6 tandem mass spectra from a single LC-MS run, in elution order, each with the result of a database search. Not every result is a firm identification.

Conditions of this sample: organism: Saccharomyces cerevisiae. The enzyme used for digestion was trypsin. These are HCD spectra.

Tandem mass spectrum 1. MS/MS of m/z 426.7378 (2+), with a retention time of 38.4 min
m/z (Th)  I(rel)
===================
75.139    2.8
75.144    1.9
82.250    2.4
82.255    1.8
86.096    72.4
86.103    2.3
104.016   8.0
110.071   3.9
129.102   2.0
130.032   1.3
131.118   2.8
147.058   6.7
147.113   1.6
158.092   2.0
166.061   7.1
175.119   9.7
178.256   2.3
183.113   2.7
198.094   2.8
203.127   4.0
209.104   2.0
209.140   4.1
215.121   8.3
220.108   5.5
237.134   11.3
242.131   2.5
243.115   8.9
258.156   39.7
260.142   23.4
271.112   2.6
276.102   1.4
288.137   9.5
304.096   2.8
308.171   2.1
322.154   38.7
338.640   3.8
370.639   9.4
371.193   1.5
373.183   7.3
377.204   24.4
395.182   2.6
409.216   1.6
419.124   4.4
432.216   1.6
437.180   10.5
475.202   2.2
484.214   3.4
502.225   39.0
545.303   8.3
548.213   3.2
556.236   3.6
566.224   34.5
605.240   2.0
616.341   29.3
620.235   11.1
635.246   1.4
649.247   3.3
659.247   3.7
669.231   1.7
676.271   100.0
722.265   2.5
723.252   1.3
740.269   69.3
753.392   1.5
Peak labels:
y1 175.119
y3 432.216
y4 545.303
y5 616.341
y6 753.392
y6²⁺ 377.204
b2 237.134
b3 308.171
y1-NH3 158.092
a2 209.140
internal LQE 371.193
immonium L/I 86.096
immonium H 110.071
Peptide: VHALQER
P(correct): 0.60

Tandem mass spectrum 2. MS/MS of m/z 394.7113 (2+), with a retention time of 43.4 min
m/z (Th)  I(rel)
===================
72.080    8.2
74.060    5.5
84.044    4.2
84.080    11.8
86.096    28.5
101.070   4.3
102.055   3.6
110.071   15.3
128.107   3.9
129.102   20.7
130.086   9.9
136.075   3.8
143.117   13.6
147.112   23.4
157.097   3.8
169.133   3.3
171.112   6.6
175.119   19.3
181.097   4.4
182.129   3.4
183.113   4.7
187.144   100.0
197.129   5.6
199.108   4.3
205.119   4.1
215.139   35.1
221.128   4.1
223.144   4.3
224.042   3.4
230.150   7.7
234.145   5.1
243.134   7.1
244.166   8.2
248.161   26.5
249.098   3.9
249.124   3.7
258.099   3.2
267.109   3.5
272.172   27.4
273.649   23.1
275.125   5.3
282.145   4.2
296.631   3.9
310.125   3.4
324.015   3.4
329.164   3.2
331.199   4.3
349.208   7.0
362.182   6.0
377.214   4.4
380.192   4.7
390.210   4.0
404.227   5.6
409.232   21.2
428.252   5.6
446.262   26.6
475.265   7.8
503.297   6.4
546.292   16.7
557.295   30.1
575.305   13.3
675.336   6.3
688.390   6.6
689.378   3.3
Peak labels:
y1 147.112
y2 234.145
y3 331.199
y5 546.292
y5²⁺ 273.649
y6 675.336
b2 243.134
y1-H2O 129.102
y1-NH3 130.086
y6-H2O²⁺ 329.164
a2 215.139
immonium T 74.060
immonium E-H2O 84.044
immonium K-NH3 84.080
immonium L/I 86.096
immonium E 102.055
Peptide: LETNPSK
P(correct): 0.60

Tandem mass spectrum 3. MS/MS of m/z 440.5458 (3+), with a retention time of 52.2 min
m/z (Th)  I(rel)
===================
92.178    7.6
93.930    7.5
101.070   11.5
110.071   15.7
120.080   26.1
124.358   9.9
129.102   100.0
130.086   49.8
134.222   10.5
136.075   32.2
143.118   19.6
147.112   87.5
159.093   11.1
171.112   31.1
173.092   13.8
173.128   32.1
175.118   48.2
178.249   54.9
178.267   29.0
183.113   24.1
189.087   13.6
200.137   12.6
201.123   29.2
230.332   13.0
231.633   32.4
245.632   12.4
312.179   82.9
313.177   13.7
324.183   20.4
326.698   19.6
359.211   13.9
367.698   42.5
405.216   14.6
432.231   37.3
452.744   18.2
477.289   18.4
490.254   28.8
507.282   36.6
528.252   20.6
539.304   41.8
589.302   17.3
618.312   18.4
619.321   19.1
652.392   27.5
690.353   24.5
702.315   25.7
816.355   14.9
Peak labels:
y1 175.118
y2 312.179
y4 528.252
y6 702.315
b3 490.254
b3²⁺ 245.632
b4 618.312
immonium Q 101.070
immonium H 110.071
immonium F 120.080
immonium W 159.093
Peptide: RFWQSSTDHR
P(correct): 0.75

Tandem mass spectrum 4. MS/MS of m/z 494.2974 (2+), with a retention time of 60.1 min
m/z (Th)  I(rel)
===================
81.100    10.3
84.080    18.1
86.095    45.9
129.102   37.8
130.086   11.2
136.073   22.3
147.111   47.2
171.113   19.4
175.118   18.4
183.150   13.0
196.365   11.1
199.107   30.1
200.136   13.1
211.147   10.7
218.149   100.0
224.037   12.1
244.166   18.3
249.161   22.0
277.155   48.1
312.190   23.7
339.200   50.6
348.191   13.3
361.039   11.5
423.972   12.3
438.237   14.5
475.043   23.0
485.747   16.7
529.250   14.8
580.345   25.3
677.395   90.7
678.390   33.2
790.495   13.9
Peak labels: nothing assigned
Peptide: unassigned

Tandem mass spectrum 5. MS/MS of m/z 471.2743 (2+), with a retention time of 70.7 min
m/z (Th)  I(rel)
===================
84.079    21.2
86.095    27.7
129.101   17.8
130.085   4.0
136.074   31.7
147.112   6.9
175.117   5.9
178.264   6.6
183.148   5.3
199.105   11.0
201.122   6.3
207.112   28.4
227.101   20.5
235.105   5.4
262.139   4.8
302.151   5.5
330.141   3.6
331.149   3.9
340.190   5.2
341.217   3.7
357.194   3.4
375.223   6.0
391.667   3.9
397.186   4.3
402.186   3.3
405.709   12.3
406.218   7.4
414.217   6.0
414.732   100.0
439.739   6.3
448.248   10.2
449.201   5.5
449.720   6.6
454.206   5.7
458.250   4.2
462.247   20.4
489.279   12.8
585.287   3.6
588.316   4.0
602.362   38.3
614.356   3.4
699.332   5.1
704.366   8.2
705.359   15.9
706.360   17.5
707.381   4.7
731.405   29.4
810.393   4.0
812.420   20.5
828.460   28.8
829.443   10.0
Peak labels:
y1 175.117
y4 489.279
y5 602.362
y6 731.405
y7 828.460
y7²⁺ 414.732
b3 340.190
y7-NH3²⁺ 406.218
a2 183.148
internal VT 201.122
internal PE 227.101
immonium L/I 86.095
Peptide: IPEINVTR
P(correct): 0.80

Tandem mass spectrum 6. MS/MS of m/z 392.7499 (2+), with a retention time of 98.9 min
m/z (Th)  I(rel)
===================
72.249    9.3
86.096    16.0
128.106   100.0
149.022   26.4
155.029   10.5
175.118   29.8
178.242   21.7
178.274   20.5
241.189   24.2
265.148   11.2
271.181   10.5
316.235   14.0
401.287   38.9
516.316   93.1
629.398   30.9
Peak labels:
y6 629.398
a1 128.106
immonium L/I 86.096
Peptide: (ac)-LSKPLGK
P(correct): 0.25